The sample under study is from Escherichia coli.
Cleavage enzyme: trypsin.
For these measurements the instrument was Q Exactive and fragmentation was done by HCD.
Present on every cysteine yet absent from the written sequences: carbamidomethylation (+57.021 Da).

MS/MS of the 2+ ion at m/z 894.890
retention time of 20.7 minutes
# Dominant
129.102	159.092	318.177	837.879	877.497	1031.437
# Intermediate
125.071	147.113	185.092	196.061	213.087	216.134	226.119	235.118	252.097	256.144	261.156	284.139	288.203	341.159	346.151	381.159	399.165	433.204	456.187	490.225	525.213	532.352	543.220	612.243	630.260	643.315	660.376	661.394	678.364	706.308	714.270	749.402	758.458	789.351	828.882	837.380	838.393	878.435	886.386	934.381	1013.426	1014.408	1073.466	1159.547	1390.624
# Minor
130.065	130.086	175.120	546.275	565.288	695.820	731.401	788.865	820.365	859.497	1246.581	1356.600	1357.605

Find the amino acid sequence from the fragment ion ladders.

For the precursor at m/z 894.890 in charge state 2+, the neutral mass is 1787.765 Da.

y ladder as read from the C-terminus, with water plus a proton (19.018) as the base:
y1 147.113: +128.095 = K
y2 261.156: +114.043 = N
y3 318.177: +57.021 = G
y4 433.204: +115.027 = perhaps D
y5 490.225: +57.021 = G
y7 706.308: +216.083 = perhaps D + T, or E + S (order unknown)
y 934.381: +228.073 = perhaps N + N
y 1031.437: +97.056 = P
y 1159.547: +128.110 = K
y 1246.581: +87.034 = S
y 1390.624: +144.043 = perhaps G + S (order unknown)
Gap from the last y ion to MH+: 398.15 = a gap, left open

b-ion series, N-terminus onward, starting at 1.007 (a proton):
b2 213.087: +212.080 = perhaps D + P (order unknown)
b3 399.165: +186.078 = W
b4 456.187: +57.022 = G
b5 543.220: +87.033 = S
b6 630.260: +87.040 = S
b 1356.600: +726.340 = a gap, left open

Partial sequence: (212.080 Da)WGSSKP(228.073 Da)(216.083 Da)G(115.027 Da)GNK.

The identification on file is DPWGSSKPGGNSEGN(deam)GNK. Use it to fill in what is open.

212.080 = DP (calculated 212.080)
228.073 = GGN (calculated 228.086)
216.083 = SE (calculated 216.075)
115.027 = N(deam) (calculated 115.027)
The whole peptide comes to 1787.771 Da, against 1787.765 measured.

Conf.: 99%
Ions assigned: y(1)-H2O (129.102); y(1)-NH3 (130.086); y(1) (147.113); imm. W (159.092); a(2) (185.092); b(2) (213.087); int(SK) (216.134); int(PW-CO) (256.144); y(2) (261.156); int(PW) (284.139); y(3) (318.177); int(PWG) (341.159); b(3)-H2O (381.159); b(3) (399.165); y(4) (433.204); b(4) (456.187); y(5) (490.225); b(5)-H2O (525.213); b(5) (543.220); b(6)-H2O (612.243); b(6) (630.260); int(PWGSSK) (643.315); y(15) 2+ (695.820); y(7) (706.308); y(16) 2+ (788.865); y(17) 2+ (837.380); y(17) 2+ M+1 (837.879); precursor-NH3 2+ (886.386); y(10) (934.381); y(11)-H2O (1013.426); y(11)-NH3 (1014.408); y(11) (1031.437); y(12) (1159.547); y(13) (1246.581); b(14) (1356.600); b(14) M+1 (1357.605); y(15) (1390.624)